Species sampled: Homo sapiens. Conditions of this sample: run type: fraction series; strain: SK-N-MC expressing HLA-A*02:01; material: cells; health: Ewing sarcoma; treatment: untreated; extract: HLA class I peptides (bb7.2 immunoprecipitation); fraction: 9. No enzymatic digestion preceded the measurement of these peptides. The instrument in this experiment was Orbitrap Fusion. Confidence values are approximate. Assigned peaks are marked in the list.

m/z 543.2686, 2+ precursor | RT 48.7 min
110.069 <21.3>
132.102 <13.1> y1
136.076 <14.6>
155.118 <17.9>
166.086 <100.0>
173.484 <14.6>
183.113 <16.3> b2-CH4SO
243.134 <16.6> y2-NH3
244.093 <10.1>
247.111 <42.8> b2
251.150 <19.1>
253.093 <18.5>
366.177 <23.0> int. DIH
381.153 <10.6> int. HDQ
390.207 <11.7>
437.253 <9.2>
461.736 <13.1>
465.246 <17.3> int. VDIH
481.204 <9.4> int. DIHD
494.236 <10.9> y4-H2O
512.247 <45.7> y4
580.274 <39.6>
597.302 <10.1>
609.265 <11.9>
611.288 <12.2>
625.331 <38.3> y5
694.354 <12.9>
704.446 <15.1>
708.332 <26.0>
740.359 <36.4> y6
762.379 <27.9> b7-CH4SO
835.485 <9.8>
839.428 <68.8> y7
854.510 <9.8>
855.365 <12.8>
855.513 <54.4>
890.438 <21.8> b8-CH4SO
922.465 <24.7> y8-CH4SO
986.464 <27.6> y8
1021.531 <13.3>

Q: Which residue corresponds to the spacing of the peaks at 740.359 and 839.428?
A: The gap equals 99.069 and corresponds to valine (V), which has a residue mass of 99.068.

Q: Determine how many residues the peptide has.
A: It has 9 residues.

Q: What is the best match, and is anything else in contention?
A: VM[+15.9949]VDIHDQL (confident)

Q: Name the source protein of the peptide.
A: E3 ubiquitin-protein ligase RNF38 (RNF38, Q9H0F5), residues 183 to 191.

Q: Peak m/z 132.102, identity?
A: The annotation at m/z 132.102 is y1, which stands for the last residue (L), charge 1+.

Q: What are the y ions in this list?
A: y1, y4, y5, y6, y7 and y8.

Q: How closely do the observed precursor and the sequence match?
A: The m/z should be 543.2684 in theory, so the error is +0.3 ppm.